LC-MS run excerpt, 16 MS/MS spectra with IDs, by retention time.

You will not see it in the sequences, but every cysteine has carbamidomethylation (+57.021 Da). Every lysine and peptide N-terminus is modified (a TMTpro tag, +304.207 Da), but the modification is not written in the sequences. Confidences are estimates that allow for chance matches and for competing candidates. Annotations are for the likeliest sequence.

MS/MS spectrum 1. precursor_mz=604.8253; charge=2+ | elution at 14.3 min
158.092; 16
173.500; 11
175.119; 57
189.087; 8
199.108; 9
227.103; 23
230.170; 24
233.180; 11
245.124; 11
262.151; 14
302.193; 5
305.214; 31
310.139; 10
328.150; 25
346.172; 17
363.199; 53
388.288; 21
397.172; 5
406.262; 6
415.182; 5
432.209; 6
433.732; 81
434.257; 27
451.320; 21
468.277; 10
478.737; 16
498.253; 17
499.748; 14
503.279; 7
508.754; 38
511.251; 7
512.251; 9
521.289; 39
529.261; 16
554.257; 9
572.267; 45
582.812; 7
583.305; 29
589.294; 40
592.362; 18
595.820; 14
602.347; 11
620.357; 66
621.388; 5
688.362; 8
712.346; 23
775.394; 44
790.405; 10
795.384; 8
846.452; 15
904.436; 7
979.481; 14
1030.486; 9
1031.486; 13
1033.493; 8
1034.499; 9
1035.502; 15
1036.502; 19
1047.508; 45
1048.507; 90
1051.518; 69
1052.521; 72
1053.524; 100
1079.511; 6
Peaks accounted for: y1 (175.12), y2 (262.15), y3 (363.20), y5 (589.29), y6 (688.36), y7 (775.39), b1 (434.26), b2 (521.29), b3 (620.36), b5 (846.45), y1-NH3 (158.09), y2-NH3 (245.12), y3-NH3 (346.17), y5-NH3 (572.27), b2-H2O (503.28), b3-H2O (602.35), a1 (406.26), a3 (592.36), p-H2O^2 (595.82), internal PET-H2O (310.14), internal PET (328.15), internal PETS (415.18), tag ion (305.21)
Proposed peptide: ESVPETSR
Confidence: confident, 99%
Could also be: none in contention
Mods: only the fixed ones
Theoretical neutral mass: 1207.6369 Da
Explained intensity: 39%

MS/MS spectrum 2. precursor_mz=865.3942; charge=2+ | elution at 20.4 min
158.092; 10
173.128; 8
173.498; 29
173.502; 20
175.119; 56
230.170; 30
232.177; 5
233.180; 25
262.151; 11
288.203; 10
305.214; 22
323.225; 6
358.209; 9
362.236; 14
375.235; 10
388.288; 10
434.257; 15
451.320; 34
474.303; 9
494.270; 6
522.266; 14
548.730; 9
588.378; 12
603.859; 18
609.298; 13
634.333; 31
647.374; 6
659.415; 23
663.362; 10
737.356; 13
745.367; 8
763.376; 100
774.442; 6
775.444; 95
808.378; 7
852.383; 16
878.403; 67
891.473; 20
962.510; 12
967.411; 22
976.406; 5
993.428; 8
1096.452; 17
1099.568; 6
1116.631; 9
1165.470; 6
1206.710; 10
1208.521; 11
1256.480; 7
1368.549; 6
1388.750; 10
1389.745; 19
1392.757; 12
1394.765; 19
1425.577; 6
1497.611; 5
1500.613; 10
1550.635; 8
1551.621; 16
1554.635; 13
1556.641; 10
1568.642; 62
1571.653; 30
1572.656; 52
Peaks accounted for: y1 (175.12), y2 (288.20), y3 (375.24), y4 (474.30), y5 (634.33), y6 (763.38), y7 (878.40), y8 (993.43), y10 (1208.52), y11 (1368.55), b1 (362.24), b2 (522.27), b3 (609.30), b4 (737.36), b5 (852.38), b6 (967.41), b7 (1096.45), b8 (1256.48), y1-NH3 (158.09), y3-NH3 (358.21), y6-H2O (745.37), y8-NH3 (976.41), a2 (494.27), tag ion (305.21)
Proposed peptide: GCSQDDECVSLR
Confidence: confident, 99%
Could also be: none in contention
Mods: only the fixed ones
Theoretical neutral mass: 1728.7732 Da
Explained intensity: 40%
Species: Rattus norvegicus

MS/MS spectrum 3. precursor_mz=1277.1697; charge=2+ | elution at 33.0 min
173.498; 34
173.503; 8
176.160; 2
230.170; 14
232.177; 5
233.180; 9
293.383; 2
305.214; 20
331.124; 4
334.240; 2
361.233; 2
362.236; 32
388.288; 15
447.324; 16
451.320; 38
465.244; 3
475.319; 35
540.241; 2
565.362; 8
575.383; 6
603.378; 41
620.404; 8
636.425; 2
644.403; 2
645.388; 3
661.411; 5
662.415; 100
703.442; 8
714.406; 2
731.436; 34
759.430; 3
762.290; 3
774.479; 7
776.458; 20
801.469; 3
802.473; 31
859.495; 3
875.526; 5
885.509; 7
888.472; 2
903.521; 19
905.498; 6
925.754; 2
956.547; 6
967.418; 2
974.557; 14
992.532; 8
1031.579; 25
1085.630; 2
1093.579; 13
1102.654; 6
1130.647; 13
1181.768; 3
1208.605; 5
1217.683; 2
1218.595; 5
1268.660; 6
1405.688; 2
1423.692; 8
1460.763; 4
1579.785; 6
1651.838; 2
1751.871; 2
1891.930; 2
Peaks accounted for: y1 (451.32), y2 (565.36), y3 (662.42), y4 (776.46), y5 (905.50), y6 (992.53), y7 (1093.58), y8 (1208.61), y10 (1423.69), y12 (1579.79), y14 (1751.87), b1 (362.24), b2 (475.32), b3 (603.38), b4 (731.44), b5 (802.47), b6 (903.52), b7 (974.56), b8 (1031.58), b9 (1130.65), b10 (1217.68), b12 (1460.76), b16 (1891.93), y3-H2O (644.40), y3-NH3 (645.39), y4-NH3 (759.43), y5-NH3 (888.47), y10-H2O (1405.69), b4-NH3 (714.41), b6-H2O (885.51), b7-H2O (956.55), a1 (334.24), a2 (447.32), a3 (575.38), a4 (703.44), a5 (774.48), a6 (875.53), a9 (1102.65), p-NH3^2 (1268.66), internal SQD (331.12), tag ion (305.21)
Proposed peptide: GIQQATAGVSQDTSENPNK
Confidence: confident, 99%
Could also be: none in contention
Mods: only the fixed ones
Theoretical neutral mass: 2552.3328 Da
Explained intensity: 81%
Species: Rattus norvegicus

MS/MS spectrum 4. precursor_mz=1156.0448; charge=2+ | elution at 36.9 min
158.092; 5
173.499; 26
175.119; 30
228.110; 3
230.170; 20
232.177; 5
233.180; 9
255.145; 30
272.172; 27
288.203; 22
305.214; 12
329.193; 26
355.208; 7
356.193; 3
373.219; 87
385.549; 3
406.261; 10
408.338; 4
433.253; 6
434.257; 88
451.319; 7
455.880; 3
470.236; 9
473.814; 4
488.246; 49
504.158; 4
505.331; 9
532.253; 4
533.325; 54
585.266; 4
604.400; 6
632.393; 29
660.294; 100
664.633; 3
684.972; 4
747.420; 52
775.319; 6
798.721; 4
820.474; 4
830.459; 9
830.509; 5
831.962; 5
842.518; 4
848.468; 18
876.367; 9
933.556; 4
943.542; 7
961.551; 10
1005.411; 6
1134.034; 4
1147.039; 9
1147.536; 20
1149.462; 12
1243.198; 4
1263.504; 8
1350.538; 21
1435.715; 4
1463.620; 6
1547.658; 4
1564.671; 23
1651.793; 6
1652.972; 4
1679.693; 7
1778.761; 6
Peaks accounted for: y1 (175.12), y2 (272.17), y3 (373.22), y4 (488.25), y6 (660.29), y7 (775.32), y8 (876.37), y9 (1005.41), y11 (1149.46), y12 (1263.50), y13 (1350.54), y14 (1463.62), y15 (1564.67), y16 (1679.69), y17 (1778.76), b1 (434.26), b2 (533.33), b3 (632.39), b4 (747.42), b5 (848.47), b6 (961.55), b11 (1435.72), b13 (1651.79), y1-NH3 (158.09), y2-NH3 (255.15), y3-H2O (355.21), y3-NH3 (356.19), y4-H2O (470.24), y5-H2O (585.27), b5-H2O (830.46), b6-H2O (943.54), a1 (406.26), a2 (505.33), a3 (604.40), a5 (820.47), a6 (933.56), p-H2O^2 (1147.04), p-NH3^2 (1147.54), tag ion (305.21)
Proposed peptide: EVVDTLSNGSETDGDDTPR
Confidence: confident, 99%
Could also be: none in contention
Mods: only the fixed ones
Theoretical neutral mass: 2310.0784 Da
Explained intensity: 81%

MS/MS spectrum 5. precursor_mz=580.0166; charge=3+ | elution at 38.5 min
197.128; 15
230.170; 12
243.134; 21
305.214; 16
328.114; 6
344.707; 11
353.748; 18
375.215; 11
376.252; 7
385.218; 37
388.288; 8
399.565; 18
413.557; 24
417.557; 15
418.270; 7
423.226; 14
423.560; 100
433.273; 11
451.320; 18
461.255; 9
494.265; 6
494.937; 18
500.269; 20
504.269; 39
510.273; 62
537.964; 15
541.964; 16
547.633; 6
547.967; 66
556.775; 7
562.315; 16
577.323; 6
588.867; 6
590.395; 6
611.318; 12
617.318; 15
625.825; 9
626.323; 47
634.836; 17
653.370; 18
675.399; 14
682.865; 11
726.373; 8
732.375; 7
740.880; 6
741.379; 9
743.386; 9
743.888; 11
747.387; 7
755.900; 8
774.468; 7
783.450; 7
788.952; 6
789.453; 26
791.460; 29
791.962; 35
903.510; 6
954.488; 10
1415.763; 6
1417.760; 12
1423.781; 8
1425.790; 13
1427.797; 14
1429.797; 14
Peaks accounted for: y1 (451.32), y3^2 (353.75), y4^2 (418.27), y7^2 (588.87), b1 (433.27), b2 (562.32), b3 (675.40), b4 (774.47), b5 (903.51), y2-NH3 (590.40), tag ion (305.21)
Proposed peptide: QELVEEVRK
Confidence: probable, 90%
Could also be: none in contention
Mods: only the fixed ones
Theoretical neutral mass: 1737.0282 Da
Explained intensity: 12%

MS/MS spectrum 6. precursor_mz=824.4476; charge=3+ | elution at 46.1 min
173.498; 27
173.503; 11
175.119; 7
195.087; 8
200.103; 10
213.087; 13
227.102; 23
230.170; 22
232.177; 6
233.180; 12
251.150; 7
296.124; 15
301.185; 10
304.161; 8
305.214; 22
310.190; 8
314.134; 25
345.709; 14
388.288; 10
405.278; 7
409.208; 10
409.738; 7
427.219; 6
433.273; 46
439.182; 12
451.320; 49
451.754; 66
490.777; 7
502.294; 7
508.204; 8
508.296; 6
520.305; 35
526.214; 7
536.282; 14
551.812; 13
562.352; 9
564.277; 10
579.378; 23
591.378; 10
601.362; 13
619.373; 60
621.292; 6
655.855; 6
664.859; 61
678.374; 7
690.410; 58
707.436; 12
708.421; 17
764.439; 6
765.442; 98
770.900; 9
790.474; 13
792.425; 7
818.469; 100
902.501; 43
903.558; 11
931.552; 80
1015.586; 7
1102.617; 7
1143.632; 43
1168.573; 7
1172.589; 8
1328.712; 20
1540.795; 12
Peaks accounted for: y1 (451.32), y2 (579.38), y3 (708.42), y4 (765.44), y5 (902.50), y5^2 (451.75), y6 (1015.59), y6^2 (508.30), y7 (1102.62), y7^2 (551.81), y9 (1328.71), y9^2 (664.86), y11 (1540.80), y11^2 (770.90), b1 (433.27), b2 (520.31), b3 (619.37), b4 (690.41), b5 (818.47), b6 (931.55), b8 (1143.63), y2-NH3 (562.35), y3-H2O^2 (345.71), y9-H2O^2 (655.86), b2-H2O (502.29), b3-H2O (601.36), a1 (405.28), a3 (591.38), a5 (790.47), a6 (903.56), internal HG (195.09), internal AQ (200.10), internal PD (213.09), internal PE (227.10), internal LH (251.15), internal PES-H2O (296.12), internal PES (314.13), internal PESL (427.22), internal PDPE (439.18), internal PDPES (526.21), internal PESLH (564.28), tag ion (305.21)
Proposed peptide: QSVAQLPDPESLHGEQK
Confidence: confident, 99%
Could also be: none in contention
Mods: only the fixed ones
Theoretical neutral mass: 2470.3313 Da
Explained intensity: 83%
Species: Rattus norvegicus

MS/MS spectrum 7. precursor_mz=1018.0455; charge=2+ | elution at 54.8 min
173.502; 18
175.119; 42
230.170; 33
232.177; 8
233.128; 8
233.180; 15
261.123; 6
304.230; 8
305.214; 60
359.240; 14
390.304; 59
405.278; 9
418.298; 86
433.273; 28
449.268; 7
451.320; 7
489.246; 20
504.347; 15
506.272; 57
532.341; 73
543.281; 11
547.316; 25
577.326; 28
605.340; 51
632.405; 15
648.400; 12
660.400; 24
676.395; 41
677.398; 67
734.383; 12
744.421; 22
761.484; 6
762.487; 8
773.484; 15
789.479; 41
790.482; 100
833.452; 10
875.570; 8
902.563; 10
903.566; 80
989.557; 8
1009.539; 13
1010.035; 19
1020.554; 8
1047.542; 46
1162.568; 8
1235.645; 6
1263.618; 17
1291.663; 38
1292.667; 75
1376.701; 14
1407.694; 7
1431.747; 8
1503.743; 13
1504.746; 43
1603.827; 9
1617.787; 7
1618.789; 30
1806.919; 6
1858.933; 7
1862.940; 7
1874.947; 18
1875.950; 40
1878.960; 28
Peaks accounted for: y1 (175.12), y4 (506.27), y5 (605.34), y6 (734.38), y7 (833.45), y12 (1291.66), y14 (1503.74), y15 (1617.79), b1 (418.30), b2 (532.34), b4 (744.42), y4-NH3 (489.25), a1 (390.30), a2 (504.35), tag ion (305.21)
Proposed peptide: INPDGSQSVVEVPYAR
Confidence: confident, 99%
Could also be: none in contention
Mods: only the fixed ones
Theoretical neutral mass: 2034.0707 Da
Explained intensity: 35%
Species: Rattus norvegicus

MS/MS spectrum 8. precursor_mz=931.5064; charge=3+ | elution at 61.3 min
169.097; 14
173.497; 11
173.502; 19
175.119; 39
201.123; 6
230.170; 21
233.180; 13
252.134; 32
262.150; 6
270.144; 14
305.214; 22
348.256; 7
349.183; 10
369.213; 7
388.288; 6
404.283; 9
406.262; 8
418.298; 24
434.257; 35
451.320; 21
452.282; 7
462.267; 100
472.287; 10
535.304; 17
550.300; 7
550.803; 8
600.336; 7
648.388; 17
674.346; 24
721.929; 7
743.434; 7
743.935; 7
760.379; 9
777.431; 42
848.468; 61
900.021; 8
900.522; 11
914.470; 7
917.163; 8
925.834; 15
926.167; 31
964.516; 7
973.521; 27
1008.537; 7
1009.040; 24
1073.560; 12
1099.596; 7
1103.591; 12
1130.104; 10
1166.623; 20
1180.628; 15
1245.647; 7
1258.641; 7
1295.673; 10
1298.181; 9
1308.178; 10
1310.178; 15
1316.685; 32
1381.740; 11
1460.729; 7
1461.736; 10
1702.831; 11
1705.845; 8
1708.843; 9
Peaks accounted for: y1 (175.12), y2 (262.15), y3 (349.18), y4 (462.27), y6 (674.35), y20^2 (1008.54), b1 (434.26), b2 (535.30), b3 (648.39), b4 (777.43), b5 (848.47), y8-NH3 (914.47), y12-NH3 (1258.64), y14-NH3 (1460.73), b8-H2O (1099.60), a1 (406.26), p-NH3^3 (925.83), internal AP (169.10), internal TV (201.12), internal PAT-H2O (252.13), internal PAT (270.14), internal PATV (369.21), tag ion (305.21), p-NH3^3 13C (926.17), y14-NH3 13C (1461.74)
Proposed peptide: ETLEAPATVVTTGSSLTRPDISSR
Confidence: probable, 90%
Could also be: none in contention
Mods: only the fixed ones
Theoretical neutral mass: 2791.4888 Da
Explained intensity: 54%
Species: Rattus norvegicus

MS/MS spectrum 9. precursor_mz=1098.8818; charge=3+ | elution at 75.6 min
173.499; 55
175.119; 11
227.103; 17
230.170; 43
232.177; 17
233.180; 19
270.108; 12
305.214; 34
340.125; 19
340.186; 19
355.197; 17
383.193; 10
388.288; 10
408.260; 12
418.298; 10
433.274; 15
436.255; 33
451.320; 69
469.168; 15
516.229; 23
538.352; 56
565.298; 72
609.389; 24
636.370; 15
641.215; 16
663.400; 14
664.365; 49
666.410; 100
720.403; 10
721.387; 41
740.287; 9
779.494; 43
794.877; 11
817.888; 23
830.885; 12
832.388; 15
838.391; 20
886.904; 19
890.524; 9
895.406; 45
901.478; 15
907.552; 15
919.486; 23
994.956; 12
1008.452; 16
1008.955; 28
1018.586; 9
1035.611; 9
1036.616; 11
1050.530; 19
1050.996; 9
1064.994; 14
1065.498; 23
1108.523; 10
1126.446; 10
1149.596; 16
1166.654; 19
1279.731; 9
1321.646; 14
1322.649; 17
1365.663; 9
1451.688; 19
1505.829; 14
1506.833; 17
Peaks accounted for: y1 (451.32), y2 (538.35), y3 (609.39), y4 (666.41), y5 (779.49), y6 (907.55), y7 (1035.61), y8 (1166.65), y9 (1279.73), y11 (1505.83), y23^2 (1365.66), b1 (436.26), b2 (565.30), b3 (664.37), b4 (721.39), b6 (919.49), b7 (1050.53), b8 (1149.60), b10 (1321.65), b14^2 (895.41), b16^2 (1008.45), b17^2 (1064.99), y6-NH3 (890.52), y7-NH3 (1018.59), b6-H2O (901.48), a1 (408.26), a3 (636.37), internal PE (227.10), internal HSD (340.13), internal PEL (340.19), internal VGPT (355.20), internal EVGP (383.19), internal DEHS (469.17), tag ion (305.21), b16^2 13C (1008.96), y7 13C (1036.62), b17^2 13C (1065.50), b10 13C (1322.65), y11 13C (1506.83)
Proposed peptide: MEVGPTMVGDEHSDPELMQQLGASK
Confidence: confident, 99%
Could also be: none in contention
Mods: only the fixed ones
Theoretical neutral mass: 3293.6227 Da
Explained intensity: 70%
Species: Rattus norvegicus

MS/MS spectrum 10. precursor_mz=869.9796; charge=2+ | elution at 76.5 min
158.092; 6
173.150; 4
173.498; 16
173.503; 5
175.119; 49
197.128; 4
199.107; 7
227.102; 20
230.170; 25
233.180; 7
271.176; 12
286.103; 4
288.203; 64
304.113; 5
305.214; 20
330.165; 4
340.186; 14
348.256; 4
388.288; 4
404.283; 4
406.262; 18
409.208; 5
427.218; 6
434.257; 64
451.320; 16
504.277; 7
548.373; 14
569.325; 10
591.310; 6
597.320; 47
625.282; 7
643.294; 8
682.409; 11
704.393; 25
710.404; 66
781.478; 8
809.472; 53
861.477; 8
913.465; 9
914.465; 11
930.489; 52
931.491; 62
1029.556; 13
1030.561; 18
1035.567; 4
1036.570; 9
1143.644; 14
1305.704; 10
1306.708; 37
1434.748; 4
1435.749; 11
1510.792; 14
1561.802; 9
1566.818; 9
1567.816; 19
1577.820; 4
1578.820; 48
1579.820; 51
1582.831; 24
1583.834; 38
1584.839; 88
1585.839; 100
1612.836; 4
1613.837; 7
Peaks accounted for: y1 (175.12), y2 (288.20), y4 (504.28), y5 (591.31), y6 (704.39), y8 (930.49), y9 (1029.56), y11 (1305.70), b1 (434.26), b2 (597.32), b3 (710.40), b4 (809.47), b6 (1035.57), y1-NH3 (158.09), y2-NH3 (271.18), y8-NH3 (913.47), a1 (406.26), a2 (569.33), a3 (682.41), a4 (781.48), internal VP (197.13), internal PE-CO (199.11), internal PE (227.10), internal SSE-H2O (286.10), internal SSE (304.11), internal ELS (330.17), internal PEL (340.19), internal PELS (427.22), internal PELSSE (643.29), tag ion (305.21)
Proposed peptide: EYLVPELSSEIR
Confidence: confident, 99%
Could also be: none in contention
Mods: only the fixed ones
Theoretical neutral mass: 1737.9474 Da
Explained intensity: 47%
Species: Rattus norvegicus

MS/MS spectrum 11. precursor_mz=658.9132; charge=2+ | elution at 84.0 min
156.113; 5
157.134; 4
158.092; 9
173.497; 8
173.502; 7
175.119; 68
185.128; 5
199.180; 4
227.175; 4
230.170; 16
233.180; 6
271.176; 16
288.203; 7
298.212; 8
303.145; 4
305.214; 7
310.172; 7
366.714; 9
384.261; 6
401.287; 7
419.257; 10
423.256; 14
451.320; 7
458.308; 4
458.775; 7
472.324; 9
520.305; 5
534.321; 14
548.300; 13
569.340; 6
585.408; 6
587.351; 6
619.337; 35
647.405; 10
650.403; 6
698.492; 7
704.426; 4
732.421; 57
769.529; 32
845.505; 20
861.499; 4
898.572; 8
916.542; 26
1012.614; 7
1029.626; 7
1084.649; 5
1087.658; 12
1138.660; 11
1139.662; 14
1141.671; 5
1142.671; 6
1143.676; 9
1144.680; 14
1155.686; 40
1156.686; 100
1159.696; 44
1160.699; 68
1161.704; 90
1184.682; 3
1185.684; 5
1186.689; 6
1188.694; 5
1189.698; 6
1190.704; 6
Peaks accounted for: y1 (175.12), y2 (288.20), y3 (401.29), y4 (472.32), y5 (585.41), y6 (698.49), y7 (769.53), y8 (898.57), b1 (419.26), b2 (548.30), b3 (619.34), b4 (732.42), b5 (845.51), b6 (916.54), b7 (1029.63), y1-NH3 (158.09), y2-NH3 (271.18), y3-NH3 (384.26), a2 (520.31), a4 (704.43), p-NH3^2 (650.40), internal ALI (298.21), tag ion (305.21)
Proposed peptide: NEALIALLR
Confidence: confident, 99%
Could also be: none in contention
Mods: only the fixed ones
Theoretical neutral mass: 1315.8148 Da
Explained intensity: 38%

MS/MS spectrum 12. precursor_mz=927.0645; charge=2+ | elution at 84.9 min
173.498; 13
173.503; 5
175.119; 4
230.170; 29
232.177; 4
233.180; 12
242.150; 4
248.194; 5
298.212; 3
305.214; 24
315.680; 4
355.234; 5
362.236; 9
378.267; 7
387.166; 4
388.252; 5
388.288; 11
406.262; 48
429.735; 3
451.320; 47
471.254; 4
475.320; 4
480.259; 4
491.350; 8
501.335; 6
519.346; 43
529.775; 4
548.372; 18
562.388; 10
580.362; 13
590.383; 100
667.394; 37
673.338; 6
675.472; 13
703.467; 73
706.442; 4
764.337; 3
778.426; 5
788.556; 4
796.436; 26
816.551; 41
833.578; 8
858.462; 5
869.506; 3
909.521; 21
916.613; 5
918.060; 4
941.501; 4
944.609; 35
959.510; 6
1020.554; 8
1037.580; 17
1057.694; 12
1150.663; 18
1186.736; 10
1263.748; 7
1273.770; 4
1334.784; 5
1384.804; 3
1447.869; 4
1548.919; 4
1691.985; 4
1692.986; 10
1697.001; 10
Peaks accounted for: y1 (451.32), y2 (580.36), y3 (667.39), y4 (796.44), y5 (909.52), y6 (1037.58), y7 (1150.66), y8 (1263.75), y9 (1334.78), y10 (1447.87), b1 (406.26), b2 (519.35), b3 (590.38), b4 (703.47), b5 (816.55), b6 (944.61), b7 (1057.69), b8 (1186.74), b9 (1273.77), y4-H2O (778.43), y6-NH3 (1020.55), b2-H2O (501.34), b10-H2O (1384.80), a1 (378.27), a2 (491.35), a3 (562.39), a4 (675.47), a5 (788.56), a6 (916.61), p-H2O^2 (918.06), internal LQ (242.15), internal LAI (298.21), internal ILQ (355.23), tag ion (305.21)
Proposed peptide: TLAILQIESEK
Confidence: confident, 99%
Could also be: none in contention
Mods: only the fixed ones
Theoretical neutral mass: 1852.1167 Da
Explained intensity: 76%
Species: Rattus norvegicus

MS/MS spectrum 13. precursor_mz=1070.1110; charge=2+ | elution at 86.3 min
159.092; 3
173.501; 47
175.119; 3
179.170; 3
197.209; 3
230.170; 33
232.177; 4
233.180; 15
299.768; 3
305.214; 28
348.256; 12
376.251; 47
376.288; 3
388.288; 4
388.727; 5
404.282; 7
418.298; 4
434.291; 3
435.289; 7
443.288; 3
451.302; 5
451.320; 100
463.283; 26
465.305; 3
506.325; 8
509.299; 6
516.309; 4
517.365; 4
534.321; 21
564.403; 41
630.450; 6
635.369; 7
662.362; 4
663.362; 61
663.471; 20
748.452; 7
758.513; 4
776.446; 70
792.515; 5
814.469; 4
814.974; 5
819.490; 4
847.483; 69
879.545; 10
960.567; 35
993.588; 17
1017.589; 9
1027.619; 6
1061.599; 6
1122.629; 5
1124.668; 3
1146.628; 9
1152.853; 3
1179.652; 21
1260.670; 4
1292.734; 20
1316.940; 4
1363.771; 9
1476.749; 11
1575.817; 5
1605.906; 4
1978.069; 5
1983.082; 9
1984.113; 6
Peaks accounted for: y1 (451.32), y2 (564.40), y3 (663.47), y4 (792.52), y5 (879.55), y6 (993.59), y7 (1122.63), y8 (1179.65), y9 (1292.73), y10 (1363.77), y12 (1605.91), b1 (376.25), b2 (463.28), b3 (534.32), b4 (663.36), b5 (776.45), b6 (847.48), b7 (960.57), b8 (1017.59), b9 (1146.63), b10 (1260.67), b12 (1476.75), b13 (1575.82), y1-NH3 (434.29), b3-H2O (516.31), a1 (348.26), a2 (435.29), a3 (506.33), a4 (635.37), a5 (748.45), a6 (819.49), p-NH3^2 (1061.60), tag ion (305.21)
Proposed peptide: ASAELALGENSEVLK
Confidence: confident, 99%
Could also be: none in contention
Mods: only the fixed ones
Theoretical neutral mass: 2138.2080 Da
Explained intensity: 76%

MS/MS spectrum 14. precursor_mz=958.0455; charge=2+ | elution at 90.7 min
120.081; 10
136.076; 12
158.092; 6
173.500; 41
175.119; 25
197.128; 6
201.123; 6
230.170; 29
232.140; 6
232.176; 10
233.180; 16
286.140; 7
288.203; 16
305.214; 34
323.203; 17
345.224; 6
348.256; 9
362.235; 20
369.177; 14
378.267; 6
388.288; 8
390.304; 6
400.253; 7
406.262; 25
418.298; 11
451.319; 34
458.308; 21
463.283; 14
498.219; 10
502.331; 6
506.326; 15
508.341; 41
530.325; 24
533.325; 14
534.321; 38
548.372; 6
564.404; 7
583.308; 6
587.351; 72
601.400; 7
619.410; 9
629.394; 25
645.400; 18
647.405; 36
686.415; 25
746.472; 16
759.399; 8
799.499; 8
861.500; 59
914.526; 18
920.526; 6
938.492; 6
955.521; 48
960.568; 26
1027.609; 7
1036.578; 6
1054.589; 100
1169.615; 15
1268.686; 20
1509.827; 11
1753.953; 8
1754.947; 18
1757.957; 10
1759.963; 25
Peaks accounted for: y1 (175.12), y2 (232.14), y3 (345.22), y4 (458.31), y5 (587.35), y7 (759.40), y9 (955.52), y10 (1054.59), y11 (1169.62), y12 (1268.69), y15 (1509.83), b1 (406.26), b2 (463.28), b3 (534.32), b4 (647.41), b5 (746.47), b6 (861.50), b7 (960.57), y1-NH3 (158.09), y9-NH3 (938.49), y10-H2O (1036.58), b4-H2O (629.39), a1 (378.27), a3 (506.33), a4 (619.41), internal VP (197.13), internal PVGD (369.18), internal PVGDE (498.22), tag ion (305.21)
Proposed peptide: TGAIVDVPVGDELLGR
Confidence: confident, 99%
Could also be: none in contention
Mods: only the fixed ones
Theoretical neutral mass: 1914.0747 Da
Explained intensity: 57%

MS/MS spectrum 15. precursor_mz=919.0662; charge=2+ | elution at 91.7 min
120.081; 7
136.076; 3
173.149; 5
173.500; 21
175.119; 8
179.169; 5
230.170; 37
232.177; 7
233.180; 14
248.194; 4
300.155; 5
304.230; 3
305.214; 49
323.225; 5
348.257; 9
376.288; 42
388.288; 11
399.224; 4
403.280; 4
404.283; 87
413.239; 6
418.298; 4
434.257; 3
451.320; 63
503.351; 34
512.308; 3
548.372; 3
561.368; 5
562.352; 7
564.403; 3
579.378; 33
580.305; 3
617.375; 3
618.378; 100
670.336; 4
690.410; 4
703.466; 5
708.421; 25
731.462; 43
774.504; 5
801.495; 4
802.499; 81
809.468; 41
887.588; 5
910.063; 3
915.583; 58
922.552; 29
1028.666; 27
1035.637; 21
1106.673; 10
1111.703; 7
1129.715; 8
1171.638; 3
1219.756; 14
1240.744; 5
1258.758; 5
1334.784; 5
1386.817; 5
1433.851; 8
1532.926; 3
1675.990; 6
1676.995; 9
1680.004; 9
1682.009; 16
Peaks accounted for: y1 (451.32), y2 (579.38), y3 (708.42), y4 (809.47), y5 (922.55), y6 (1035.64), y7 (1106.67), y8 (1219.76), y9 (1334.78), y10 (1433.85), b1 (404.28), b2 (503.35), b3 (618.38), b4 (731.46), b5 (802.50), b6 (915.58), b7 (1028.67), b8 (1129.72), b9 (1258.76), b10 (1386.82), y2-H2O (561.37), y2-NH3 (562.35), y3-H2O (690.41), b8-H2O (1111.70), b9-H2O (1240.74), a1 (376.29), a4 (703.47), a5 (774.50), a6 (887.59), p-H2O^2 (910.06), internal DLA (300.16), internal VDLA (399.22), internal DLAL (413.24), tag ion (305.21)
Proposed peptide: VVDLALLTEQK
Confidence: confident, 99%
Could also be: none in contention
Mods: only the fixed ones
Theoretical neutral mass: 1836.1217 Da
Explained intensity: 79%
Species: Rattus norvegicus

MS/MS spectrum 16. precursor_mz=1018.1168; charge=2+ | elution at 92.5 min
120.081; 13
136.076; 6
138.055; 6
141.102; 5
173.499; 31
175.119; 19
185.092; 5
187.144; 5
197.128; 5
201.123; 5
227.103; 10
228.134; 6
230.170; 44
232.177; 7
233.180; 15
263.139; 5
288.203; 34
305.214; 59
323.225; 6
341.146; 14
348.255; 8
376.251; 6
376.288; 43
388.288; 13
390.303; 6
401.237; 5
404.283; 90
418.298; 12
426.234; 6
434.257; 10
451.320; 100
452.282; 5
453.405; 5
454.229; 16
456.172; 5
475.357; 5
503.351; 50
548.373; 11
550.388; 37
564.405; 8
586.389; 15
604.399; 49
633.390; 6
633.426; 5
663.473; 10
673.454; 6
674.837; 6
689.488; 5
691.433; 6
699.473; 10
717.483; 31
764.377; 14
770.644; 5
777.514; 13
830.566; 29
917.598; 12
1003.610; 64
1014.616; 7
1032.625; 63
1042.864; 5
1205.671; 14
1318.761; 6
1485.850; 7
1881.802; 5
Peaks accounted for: y1 (451.32), y2 (550.39), y3 (663.47), y4 (777.51), y6 (1003.61), y8 (1205.67), y9 (1318.76), b1 (404.28), b2 (503.35), b3 (604.40), b4 (717.48), b5 (830.57), b6 (917.60), b7 (1032.63), b11 (1485.85), b3-H2O (586.39), b4-H2O (699.47), b7-H2O (1014.62), a1 (376.29), a2 (475.36), a4 (689.49), internal VT (201.12), internal PE (227.10), internal NI (228.13), internal PEN (341.15), internal PENI (454.23), internal DPEN (456.17), tag ion (305.21)
Proposed peptide: VVTLLSDPENIVK
Confidence: confident, 99%
Could also be: none in contention
Mods: only the fixed ones
Theoretical neutral mass: 2034.2222 Da
Explained intensity: 68%
Species: Rattus norvegicus

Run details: Organism of origin: Rattus norvegicus. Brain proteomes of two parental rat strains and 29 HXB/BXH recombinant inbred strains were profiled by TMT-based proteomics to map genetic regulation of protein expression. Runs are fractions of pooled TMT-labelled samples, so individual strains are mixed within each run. Proteins were cut into peptides with trypsin. Peptides were fragmented with HCD and the spectra were recorded on Orbitrap Fusion.